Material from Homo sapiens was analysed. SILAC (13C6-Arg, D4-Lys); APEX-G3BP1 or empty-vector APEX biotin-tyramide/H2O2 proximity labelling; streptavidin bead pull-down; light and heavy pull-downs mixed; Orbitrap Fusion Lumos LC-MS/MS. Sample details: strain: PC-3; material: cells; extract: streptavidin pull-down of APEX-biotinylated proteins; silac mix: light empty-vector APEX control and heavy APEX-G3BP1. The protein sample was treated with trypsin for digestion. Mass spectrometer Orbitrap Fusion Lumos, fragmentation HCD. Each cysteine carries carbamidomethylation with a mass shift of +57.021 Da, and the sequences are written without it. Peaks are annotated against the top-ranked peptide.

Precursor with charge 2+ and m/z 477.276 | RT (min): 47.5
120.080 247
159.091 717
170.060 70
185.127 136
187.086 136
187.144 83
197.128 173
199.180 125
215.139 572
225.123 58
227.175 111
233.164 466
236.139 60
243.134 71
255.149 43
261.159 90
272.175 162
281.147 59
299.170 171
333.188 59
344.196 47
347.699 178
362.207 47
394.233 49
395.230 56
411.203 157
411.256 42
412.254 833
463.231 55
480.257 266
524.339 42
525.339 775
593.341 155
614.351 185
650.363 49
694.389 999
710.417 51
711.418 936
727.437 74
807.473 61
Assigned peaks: {"y1 +R(+10)": 185.13, "y2 +N": 299.17, "y3 +L": 412.25, "y4 +I": 525.34, "y5 +W": 711.42, "b2 +EL": 243.13, "y3-NH3": 395.23, "y5-NH3": 694.39, "y5-NH3 2+": 347.70, "y6-NH3": 807.47, "b2-H2O": 225.12, "b3-H2O": 411.20, "a2": 215.14, "internal-IL-CO": 199.18, "internal-IL": 227.18, "imm W": 159.09}
Call: ELWILNR(+10) (99%)
Formula: C38[13C]6H70N8[15N]4O11 | Bond coverage: 5 of 6 | Protein match: Aminopeptidase N (ANPEP, P15144) | Protein's organism: Homo sapiens | Observed mass: 952.537 Da | Order not shown by the fragments: E1-L2